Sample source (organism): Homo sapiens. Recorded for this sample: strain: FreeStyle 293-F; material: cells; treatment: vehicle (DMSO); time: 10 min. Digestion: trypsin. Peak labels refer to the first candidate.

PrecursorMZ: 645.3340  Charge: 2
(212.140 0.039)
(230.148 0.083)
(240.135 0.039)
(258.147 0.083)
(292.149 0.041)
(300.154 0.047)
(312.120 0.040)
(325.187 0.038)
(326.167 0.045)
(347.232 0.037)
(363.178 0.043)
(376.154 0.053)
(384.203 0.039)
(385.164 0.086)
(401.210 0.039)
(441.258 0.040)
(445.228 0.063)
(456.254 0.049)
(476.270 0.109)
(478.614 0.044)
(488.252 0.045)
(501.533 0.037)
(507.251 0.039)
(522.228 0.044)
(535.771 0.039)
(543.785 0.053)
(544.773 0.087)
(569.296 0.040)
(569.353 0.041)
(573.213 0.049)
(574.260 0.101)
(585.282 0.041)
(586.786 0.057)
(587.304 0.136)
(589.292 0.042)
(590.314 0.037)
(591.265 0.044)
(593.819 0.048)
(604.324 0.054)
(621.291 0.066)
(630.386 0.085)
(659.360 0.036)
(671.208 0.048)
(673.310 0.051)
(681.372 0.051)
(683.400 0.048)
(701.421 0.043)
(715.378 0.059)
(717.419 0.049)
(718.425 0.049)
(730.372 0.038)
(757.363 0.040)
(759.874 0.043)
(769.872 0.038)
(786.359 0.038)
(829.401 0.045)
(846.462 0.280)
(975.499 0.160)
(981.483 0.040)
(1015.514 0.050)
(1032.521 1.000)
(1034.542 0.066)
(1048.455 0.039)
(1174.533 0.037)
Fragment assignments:
- 1032.521: y9
- 846.462: y7
- 975.499: y8
- 587.304: y5-NH3
- 476.270: y4
- 258.147: b2
- 230.148: a2
- 604.324: y5
- 1015.514: y9-NH3
- 717.419: y6
- 300.154: internal LGE
- 488.252: y8(2+)
- 240.135: b2-H2O
- 347.232: y3
Shortlist:
#1 (+57.02)-SLGEEIQESLK [0.65]
#2 another sequence or form [0.35]